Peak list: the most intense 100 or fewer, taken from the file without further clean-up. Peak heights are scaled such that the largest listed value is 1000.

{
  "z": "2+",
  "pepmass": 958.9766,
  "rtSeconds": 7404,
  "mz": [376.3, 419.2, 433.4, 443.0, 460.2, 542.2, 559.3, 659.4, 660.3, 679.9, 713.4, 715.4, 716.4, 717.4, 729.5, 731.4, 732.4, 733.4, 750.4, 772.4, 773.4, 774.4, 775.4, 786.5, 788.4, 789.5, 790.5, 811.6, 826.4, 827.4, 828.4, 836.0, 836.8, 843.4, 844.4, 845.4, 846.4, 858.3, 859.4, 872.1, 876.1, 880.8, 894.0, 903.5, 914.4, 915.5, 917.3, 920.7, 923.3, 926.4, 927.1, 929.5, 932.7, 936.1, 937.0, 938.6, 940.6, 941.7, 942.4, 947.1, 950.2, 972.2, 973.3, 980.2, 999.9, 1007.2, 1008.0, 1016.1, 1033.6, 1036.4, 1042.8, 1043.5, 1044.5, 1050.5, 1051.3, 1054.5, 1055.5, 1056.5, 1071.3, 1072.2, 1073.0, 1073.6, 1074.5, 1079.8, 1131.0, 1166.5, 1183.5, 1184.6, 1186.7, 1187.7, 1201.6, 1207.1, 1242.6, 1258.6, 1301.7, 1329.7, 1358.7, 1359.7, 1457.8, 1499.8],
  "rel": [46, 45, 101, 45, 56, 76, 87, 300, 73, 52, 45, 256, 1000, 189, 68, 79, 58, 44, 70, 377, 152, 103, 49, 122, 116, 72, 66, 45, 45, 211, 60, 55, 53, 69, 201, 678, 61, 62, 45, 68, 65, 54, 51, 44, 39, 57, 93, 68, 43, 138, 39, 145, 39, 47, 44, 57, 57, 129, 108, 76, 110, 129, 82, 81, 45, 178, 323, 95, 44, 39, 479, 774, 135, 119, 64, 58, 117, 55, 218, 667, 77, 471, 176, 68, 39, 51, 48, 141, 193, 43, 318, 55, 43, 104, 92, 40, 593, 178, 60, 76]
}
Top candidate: MDVNVGDIDIEGPEGK(tmt) (prob. 0.99)
Modified residues: a TMT 6/10/11-plex tag on K16
Formula: C78[13C]4H134N19[15N]O30S
Precursor error: -0.7 ppm
Matched intensity: 46%
Cleavages seen: 12 of 15
Taxon: Homo sapiens
Measured neutral mass: 1915.939 Da
Residues the ladder does not order: M1-D2, D9-I10, P13-E14
Identified fragments:
m/z 376.3: y1
m/z 433.4: y2
m/z 460.2: b4
m/z 542.2: b5-NH3
m/z 559.3: b5
m/z 659.4: y4
m/z 660.3: y4 13C
m/z 679.9: y11²⁺
m/z 713.4: b7-H2O
m/z 716.4: y5
m/z 717.4: y5 13C
m/z 729.5: y12²⁺
m/z 731.4: b7
m/z 786.5: y13²⁺
m/z 826.4: b8-H2O
m/z 836.0: y14²⁺
m/z 844.4: b8
m/z 845.4: y6
m/z 846.4: y6 13C
m/z 940.6: y7-H2O
m/z 942.4: b9-NH3
m/z 950.2: precursor-H2O²⁺
m/z 1054.5: b10-H2O
m/z 1055.5: b10-NH3
m/z 1073.6: y8
m/z 1074.5: y8 13C
m/z 1183.5: b11-H2O
m/z 1184.6: b11-NH3
m/z 1186.7: y9
m/z 1187.7: y9 13C
m/z 1201.6: b11
m/z 1258.6: b12
m/z 1301.7: y10
m/z 1358.7: y11
m/z 1359.7: y11 13C
m/z 1457.8: y12

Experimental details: The biological material was derived from Homo sapiens. The proteins had been digested by trypsin. Peptides were fragmented with CID and the spectra were recorded on Orbitrap Fusion. MS2 resolution: low (0.5 m/z tolerance).